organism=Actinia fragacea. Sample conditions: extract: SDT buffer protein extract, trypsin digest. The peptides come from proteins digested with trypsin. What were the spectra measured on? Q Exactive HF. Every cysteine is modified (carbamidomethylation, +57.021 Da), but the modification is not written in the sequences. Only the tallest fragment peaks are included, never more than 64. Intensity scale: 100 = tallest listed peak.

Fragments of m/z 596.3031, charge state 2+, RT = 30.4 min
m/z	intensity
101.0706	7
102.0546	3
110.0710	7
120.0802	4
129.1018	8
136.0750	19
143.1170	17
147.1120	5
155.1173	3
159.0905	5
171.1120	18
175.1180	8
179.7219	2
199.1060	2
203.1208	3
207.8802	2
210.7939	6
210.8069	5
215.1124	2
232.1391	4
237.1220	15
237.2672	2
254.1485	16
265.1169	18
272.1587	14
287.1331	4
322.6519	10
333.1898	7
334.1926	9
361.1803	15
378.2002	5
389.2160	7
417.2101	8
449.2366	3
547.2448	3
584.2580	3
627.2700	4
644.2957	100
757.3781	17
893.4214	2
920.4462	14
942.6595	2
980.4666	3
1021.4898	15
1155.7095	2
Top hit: AVTYLPADEGR [0.99]
Mods: none
Share of listed intensity explained: 76%
Bond coverage: 8 of 10
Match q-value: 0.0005
Observed mass: 1190.592 Da
Specificity: one end was not made by the enzyme
Labelled peaks: {"102.0546": "Imm-E", "136.0750": "Imm-Y", "143.1170": "a2", "171.1120": "b2", "175.1180": "y1", "215.1124": "y2-NH3", "232.1391": "y2", "237.1220": "internal TY-CO", "254.1485": "b3-H2O", "265.1169": "internal TY", "272.1587": "b3", "322.6519": "y6++", "361.1803": "y3", "378.2002": "internal TYL", "417.2101": "b4-H2O", "547.2448": "y5", "627.2700": "y6-NH3", "644.2957": "y6", "757.3781": "y7", "920.4462": "y8", "1021.4898": "y9"}